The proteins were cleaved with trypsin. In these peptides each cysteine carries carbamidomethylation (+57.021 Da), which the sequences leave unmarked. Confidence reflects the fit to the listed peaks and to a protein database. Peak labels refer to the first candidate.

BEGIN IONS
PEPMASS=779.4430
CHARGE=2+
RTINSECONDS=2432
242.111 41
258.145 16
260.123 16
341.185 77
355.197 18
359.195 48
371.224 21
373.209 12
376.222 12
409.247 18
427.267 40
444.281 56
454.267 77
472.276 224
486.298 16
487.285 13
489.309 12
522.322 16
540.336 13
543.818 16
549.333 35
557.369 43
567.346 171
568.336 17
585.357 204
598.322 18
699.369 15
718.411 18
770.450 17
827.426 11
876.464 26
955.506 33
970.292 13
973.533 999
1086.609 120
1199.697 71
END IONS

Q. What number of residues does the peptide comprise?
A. The peptide has 15 residues.

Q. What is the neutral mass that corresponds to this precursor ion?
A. 1556.871 Da, obtained as 2 × (m/z − 1.00728).

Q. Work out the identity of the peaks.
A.
m/z 376.222: y3
m/z 489.309: y4
m/z 718.411: y6
m/z 876.464: y8
m/z 973.533: y9
m/z 487.285: y9(2+)
m/z 1086.609: y10
m/z 543.818: y10(2+)
m/z 1199.697: y11
m/z 260.123: b3
m/z 359.195: b4
m/z 472.276: b5
m/z 585.357: b6
m/z 258.145: y2-NH3
m/z 955.506: y9-H2O
m/z 242.111: b3-H2O
m/z 341.185: b4-H2O
m/z 454.267: b5-H2O
m/z 567.346: b6-H2O
m/z 444.281: a5
m/z 557.369: a6
m/z 770.450: precursor-H2O(2+)
m/z 371.224: internal GTVL
m/z 598.322: internal PGTTQL

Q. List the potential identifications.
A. TGTVLIPGTTQLTQK
Confidence: 0.99

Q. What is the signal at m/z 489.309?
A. The ion y4 gives the peak at m/z 489.309; it corresponds to the last 4 residues (LTQK), charge 1+.